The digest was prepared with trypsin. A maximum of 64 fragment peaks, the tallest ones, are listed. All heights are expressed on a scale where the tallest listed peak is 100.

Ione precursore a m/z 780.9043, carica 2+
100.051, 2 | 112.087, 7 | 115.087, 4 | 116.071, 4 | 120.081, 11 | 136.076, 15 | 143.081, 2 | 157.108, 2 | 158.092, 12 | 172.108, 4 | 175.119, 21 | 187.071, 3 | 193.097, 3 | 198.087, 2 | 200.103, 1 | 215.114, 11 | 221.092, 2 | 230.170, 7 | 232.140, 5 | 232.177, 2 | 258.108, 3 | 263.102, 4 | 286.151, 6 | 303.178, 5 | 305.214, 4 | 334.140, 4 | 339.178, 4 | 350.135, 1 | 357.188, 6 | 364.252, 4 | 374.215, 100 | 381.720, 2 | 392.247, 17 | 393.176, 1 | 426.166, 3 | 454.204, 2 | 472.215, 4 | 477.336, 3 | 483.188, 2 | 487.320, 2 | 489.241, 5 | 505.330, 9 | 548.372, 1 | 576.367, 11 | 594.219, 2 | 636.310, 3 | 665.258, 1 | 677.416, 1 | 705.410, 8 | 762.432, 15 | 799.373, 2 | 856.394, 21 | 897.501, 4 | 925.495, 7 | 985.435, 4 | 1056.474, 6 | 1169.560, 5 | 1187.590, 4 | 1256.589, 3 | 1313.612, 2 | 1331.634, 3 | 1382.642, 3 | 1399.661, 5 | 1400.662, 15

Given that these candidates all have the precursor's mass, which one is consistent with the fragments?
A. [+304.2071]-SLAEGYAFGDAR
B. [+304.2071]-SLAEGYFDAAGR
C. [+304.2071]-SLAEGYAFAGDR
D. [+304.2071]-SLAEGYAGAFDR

B fits best. Matches among the b and y ions: 13 for A, 18 for B, 13 for C and 13 for D.

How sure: 99%
What each peak is:
* 374.215 = y4
* 856.394 = y8
* 175.119 = y1
* 392.247 = b1
* 136.076 = imm(Y)
* 762.432 = b5
* 158.092 = y1-NH3
* 120.081 = imm(F)
* 215.114 = y2-NH3
* 576.367 = b3
* 505.330 = b2
* 705.410 = b4
* 925.495 = b6
* 112.087 = imm(R-NH3)
* 1056.474 = y10
* 286.151 = y3-NH3
* 357.188 = y4-NH3
* 489.241 = y5
* 303.178 = y3
* 232.140 = y2
* 1169.560 = y11
* 364.252 = a1
* 263.102 = FD internal
* 305.214 = tag ion
* 1187.590 = b8
* 115.087 = AA-CO internal
* 472.215 = y5-NH3
* 334.140 = FDA internal
* 897.501 = a6
* 985.435 = y9
* 258.108 = AEG internal
* 477.336 = a2
* 636.310 = y6
* 426.166 = YFD internal
* 193.097 = GY-CO internal
* 187.071 = EG internal
* 487.320 = b2-H2O
* 221.092 = GY internal
* 799.373 = y7
* 483.188 = GYFD internal
* 157.108 = y1-H2O
* 143.081 = AA internal
* 350.135 = EGY internal
* 677.416 = a4
* 200.103 = AAG internal
* 548.372 = a3